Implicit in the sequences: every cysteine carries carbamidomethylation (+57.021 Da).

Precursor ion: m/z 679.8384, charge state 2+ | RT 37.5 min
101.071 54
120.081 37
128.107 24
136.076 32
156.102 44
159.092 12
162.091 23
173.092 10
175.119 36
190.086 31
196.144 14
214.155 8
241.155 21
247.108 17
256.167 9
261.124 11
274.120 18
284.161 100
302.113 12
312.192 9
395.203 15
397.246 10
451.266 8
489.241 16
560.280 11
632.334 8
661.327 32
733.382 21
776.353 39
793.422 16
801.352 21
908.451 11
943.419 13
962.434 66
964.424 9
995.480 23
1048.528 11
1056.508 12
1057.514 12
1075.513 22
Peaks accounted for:
ion	m/z
b2	284.161
y8	962.434
Q immonium	101.071
b1	156.102
y7	776.353
y1	175.119
y6	661.327
a1	128.107
y9	1075.513
internal WD-28	274.120
y4	489.241
y9-18	1057.514
internal WD	302.113
W immonium	159.092
y5	560.280
b3	397.246
internal TA	173.092
a2	256.167
Likeliest peptide: [Acetyl]-LQLWDTAGQER
Estimated confidence: less likely, 30%
Also possible: [Acetyl]-LQIWDTAGQER (less likely, 30%); [Acetyl]-IQLWDTAGQER (less likely, 20%); [Acetyl]-IQIWDTAGQER (less likely, 20%)
These differ only by I and L, which have the same mass.
Precursor neutral mass: 1357.662 Da

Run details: The sample under study is from Homo sapiens. Experimental condition: run type: fraction series; material: post-mortem brain tissue; clinical group: dementia; fraction: ERLIC fraction 10. Enzyme: trypsin. Fragmentation method: HCD.